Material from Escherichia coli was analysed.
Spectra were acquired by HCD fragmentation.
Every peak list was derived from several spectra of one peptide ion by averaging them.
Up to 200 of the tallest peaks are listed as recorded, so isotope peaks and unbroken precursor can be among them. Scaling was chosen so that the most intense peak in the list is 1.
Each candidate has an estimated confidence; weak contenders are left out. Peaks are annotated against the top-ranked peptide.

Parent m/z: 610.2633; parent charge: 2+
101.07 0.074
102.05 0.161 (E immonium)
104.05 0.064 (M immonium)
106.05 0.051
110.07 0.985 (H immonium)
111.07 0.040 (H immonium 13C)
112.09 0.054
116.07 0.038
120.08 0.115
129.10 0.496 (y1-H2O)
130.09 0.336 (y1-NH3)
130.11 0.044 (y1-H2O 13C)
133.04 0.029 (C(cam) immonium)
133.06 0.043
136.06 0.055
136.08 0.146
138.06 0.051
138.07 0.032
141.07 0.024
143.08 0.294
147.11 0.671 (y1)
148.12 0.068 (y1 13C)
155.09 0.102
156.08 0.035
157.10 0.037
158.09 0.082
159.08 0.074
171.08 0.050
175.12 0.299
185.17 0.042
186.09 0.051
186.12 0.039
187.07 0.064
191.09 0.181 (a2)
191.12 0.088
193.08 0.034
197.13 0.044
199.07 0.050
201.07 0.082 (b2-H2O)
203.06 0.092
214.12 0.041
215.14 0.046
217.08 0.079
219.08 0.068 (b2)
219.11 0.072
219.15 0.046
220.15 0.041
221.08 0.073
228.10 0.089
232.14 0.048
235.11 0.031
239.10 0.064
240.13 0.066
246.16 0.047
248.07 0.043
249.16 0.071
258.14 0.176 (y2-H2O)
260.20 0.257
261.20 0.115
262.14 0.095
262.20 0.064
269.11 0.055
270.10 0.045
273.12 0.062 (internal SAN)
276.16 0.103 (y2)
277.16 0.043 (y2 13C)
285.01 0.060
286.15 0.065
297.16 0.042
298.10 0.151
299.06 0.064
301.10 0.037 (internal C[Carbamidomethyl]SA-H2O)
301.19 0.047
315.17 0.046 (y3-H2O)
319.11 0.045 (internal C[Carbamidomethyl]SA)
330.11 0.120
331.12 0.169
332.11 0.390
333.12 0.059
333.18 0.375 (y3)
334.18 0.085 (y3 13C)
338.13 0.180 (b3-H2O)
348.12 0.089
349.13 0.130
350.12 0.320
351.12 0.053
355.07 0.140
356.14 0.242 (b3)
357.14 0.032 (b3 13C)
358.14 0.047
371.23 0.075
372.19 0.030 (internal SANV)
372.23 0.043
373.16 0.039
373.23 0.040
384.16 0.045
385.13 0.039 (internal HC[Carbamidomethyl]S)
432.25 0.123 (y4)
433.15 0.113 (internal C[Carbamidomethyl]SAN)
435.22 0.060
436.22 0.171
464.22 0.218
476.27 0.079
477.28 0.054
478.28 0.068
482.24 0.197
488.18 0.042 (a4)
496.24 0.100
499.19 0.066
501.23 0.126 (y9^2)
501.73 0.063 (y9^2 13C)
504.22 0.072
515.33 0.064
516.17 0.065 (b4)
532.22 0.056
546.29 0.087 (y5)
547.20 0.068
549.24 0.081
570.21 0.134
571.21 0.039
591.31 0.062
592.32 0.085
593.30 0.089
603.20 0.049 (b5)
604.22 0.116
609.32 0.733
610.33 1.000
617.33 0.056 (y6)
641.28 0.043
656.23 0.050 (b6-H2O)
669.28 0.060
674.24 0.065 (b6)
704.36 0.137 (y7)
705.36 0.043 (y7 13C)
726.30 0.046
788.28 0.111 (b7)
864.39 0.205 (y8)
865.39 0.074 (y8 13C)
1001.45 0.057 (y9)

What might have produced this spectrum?
1. SMHC[Carbamidomethyl]SANVGEK - 99%

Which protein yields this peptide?
Phosphoenolpyruvate carboxykinase (ATP) (pckA, P22259), residues 230 to 240.

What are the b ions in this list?
b2, b3, b4, b5, b6 and b7.